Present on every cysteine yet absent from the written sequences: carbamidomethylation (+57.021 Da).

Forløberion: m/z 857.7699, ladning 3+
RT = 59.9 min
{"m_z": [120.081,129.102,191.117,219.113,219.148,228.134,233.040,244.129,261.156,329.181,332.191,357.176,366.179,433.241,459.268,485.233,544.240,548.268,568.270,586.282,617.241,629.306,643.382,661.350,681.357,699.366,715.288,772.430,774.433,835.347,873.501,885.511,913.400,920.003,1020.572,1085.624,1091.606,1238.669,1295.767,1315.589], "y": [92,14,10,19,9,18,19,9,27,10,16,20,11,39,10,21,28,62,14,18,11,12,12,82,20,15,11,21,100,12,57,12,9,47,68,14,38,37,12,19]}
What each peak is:
261.156  y2 +NK
332.191  y3 +A
433.241  y4 +T
548.268  y5 +D
661.350  y6 +L
774.433  y7 +L
873.501  y8 +V
1020.572  y9 +F
1091.606  y10 +A
1238.669  y11 +F
129.102  y1-H2O
244.129  y2-NH3
1315.589  b12-H2O
191.117  internal FA-CO
219.113  internal FA
366.179  internal FAF
120.081  imm(F)
Candidates, best first:
1. GIEQTICM[Oxidation]LDGVFAFVLLDTANK | 90%
Modifications: oxidation on M8; Calculated mass: 2570.2760 Da; Intensity explained: 65%; Bonds covered: 10 of 22

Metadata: The origin of the sample is Homo sapiens. Fragmentation type: HCD.